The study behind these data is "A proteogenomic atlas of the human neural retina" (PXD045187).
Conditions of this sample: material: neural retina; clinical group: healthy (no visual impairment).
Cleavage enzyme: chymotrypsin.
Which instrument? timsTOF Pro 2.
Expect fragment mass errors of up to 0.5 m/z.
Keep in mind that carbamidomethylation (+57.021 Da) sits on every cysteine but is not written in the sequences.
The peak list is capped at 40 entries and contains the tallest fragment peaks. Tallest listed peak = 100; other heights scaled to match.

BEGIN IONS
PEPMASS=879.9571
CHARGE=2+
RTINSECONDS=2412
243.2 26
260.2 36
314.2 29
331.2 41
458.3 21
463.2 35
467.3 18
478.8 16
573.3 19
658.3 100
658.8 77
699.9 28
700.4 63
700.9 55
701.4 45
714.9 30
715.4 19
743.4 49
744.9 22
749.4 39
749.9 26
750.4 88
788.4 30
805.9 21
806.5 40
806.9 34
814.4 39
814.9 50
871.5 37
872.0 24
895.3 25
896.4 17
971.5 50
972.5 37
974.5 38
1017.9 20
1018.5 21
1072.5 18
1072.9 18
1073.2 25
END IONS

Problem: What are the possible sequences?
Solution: {"TGVKELDDISQEIAQL": "near certain, 99%"}

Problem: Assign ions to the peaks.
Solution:
658.3: b12(2+)
750.4: b14(2+)
971.5: b9
743.4: b7
331.2: y3
814.4: b15(2+)
871.5: precursor-18(2+)
972.5: b9 isotope
260.2: y2
788.4: y7
714.9: b13(2+)
314.2: y3-17
243.2: y2-17
715.4: a7
573.3: y5